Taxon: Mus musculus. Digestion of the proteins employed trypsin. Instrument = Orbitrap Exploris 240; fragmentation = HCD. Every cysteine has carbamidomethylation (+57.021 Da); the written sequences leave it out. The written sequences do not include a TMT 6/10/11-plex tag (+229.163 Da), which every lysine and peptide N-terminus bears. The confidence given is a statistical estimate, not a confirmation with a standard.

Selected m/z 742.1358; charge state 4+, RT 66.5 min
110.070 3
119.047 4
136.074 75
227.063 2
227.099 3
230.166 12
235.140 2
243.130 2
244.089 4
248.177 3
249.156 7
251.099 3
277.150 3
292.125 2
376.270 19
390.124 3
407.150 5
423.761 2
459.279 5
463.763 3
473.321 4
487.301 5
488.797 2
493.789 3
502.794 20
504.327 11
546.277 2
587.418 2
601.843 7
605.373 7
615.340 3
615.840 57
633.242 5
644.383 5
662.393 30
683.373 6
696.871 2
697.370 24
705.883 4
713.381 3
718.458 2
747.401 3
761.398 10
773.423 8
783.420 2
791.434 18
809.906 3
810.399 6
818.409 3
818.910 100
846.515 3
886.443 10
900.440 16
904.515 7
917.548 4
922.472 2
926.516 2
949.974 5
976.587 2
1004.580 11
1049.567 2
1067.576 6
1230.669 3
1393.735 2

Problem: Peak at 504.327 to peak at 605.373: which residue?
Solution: A residue mass of 101.048, that of threonine (T), matches the observed gap of 101.046.

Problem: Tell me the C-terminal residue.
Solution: The residue is lysine (K).

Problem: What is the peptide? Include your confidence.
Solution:
  KMQASPEYQDYVYLEGTQK [secure, 99%]

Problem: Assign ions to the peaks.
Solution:
y1 376.270
y2 504.327
y3 605.373
y4 662.393
y5 791.434
y6 904.515
y7 1067.576
b1 587.418
b2 718.458
b3 846.515
b3^2+ 423.761
b4 917.548
b4^2+ 459.279
b5 1004.580
b5^2+ 502.794
b7 1230.669
b7^2+ 615.840
b8 1393.735
b8^2+ 697.370
b9^2+ 761.398
b10^2+ 818.910
b11^2+ 900.440
b12^2+ 949.974
y2-NH3 487.301
y4-H2O 644.383
y5-H2O 773.423
y7-H2O 1049.567
b5-H2O^2+ 493.789
b10-H2O^2+ 809.906
b10-NH3^2+ 810.399
a5 976.587
int. PE 227.099
int. LE 243.130
int. QD 244.089
int. YL-CO 249.156
int. YL 277.150
int. YQ 292.125
int. YQD 407.150
int. PEYQD 633.242
immonium Y 136.074
cleaved tag 230.166

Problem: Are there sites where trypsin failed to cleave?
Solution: Yes: after K1 (1 in all).

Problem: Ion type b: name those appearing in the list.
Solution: b1, b2, b3, b4, b5, b7, b8, b9, b10, b11 and b12.

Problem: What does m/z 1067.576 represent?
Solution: That peak, m/z 1067.576, is y7: the last 7 residues (YLEGTQK), charge 1+.

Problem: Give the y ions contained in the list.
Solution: y1, y2, y3, y4, y5, y6 and y7.